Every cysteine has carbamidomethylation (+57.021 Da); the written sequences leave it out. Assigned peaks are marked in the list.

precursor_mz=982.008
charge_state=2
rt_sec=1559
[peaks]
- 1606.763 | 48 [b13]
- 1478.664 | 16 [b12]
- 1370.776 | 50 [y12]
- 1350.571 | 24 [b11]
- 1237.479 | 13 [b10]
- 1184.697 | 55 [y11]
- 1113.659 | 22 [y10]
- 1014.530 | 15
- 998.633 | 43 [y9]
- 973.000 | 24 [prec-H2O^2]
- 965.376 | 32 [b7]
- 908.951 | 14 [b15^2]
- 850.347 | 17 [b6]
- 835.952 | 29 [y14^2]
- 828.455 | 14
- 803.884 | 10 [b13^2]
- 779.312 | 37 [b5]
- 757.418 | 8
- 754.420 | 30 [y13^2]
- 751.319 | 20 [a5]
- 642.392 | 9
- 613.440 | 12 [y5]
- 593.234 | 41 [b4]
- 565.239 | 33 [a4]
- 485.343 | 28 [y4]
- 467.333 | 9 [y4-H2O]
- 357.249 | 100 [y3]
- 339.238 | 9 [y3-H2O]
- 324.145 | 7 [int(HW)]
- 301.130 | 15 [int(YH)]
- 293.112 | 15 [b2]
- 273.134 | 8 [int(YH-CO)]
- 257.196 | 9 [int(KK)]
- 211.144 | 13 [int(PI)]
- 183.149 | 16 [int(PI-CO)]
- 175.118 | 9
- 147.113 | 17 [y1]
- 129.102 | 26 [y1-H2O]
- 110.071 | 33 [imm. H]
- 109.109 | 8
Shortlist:
1) YEYHWADGTNIKKPIK (prob. 0.99)
Elemental formula: C92H135N23O25
Calculated monoisotopic mass: 1961.9999 Da
Explained intensity: 93%
Cleavages seen: 11 of 15
Residues the ladder does not order: Y1-E2, G8-N10, P14-I15

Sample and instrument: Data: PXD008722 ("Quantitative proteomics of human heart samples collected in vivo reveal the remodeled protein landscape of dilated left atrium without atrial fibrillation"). Origin (species): Homo sapiens. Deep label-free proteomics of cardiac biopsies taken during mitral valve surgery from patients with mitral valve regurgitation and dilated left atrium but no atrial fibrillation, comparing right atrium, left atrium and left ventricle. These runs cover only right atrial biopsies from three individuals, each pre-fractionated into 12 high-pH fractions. Conditions of this sample: material: right atrium biopsy; clinical group: mitral valve regurgitation; fraction: 8. Enzymatic digestion was performed using trypsin. Setup: Q Exactive, HCD.